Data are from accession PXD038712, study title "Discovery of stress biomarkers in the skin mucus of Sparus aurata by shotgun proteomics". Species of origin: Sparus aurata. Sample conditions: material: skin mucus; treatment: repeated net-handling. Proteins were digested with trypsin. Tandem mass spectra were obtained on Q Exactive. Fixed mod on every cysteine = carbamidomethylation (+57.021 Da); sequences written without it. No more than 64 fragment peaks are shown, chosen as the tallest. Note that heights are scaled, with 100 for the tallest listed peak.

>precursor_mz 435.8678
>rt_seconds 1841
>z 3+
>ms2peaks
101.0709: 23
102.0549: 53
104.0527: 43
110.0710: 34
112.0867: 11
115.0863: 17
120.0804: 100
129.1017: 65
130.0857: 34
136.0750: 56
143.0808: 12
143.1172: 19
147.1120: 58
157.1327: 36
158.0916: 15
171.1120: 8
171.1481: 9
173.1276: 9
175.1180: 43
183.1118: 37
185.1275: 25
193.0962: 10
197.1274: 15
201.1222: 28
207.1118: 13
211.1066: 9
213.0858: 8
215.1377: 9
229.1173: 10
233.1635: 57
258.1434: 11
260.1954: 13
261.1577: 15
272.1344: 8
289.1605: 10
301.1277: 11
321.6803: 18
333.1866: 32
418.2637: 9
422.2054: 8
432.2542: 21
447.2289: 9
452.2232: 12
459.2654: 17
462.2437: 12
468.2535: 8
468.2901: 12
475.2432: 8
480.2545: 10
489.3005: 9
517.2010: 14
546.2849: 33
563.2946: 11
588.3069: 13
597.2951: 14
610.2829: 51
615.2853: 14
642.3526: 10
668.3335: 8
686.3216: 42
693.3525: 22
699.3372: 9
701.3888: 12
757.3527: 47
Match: YHDTPEMVASR, confident, 99%
PTMs: none
Monoisotopic mass: 1304.5819 Da
Error: -0.3 ppm
Cleavages seen: 6 of 10
Protein: Deoxycytidylate deaminase (DCTD, A0A671VYS1)
Taxon: Sparus aurata
Fragment annotation:
175.1180: y1
333.1866: y3
432.2542: y4
563.2946: y5
301.1277: b2
517.2010: b4
158.0916: y1-NH3
102.0549: imm. E
104.0527: imm. M
110.0710: imm. H
112.0867: imm. R-NH3
136.0750: imm. Y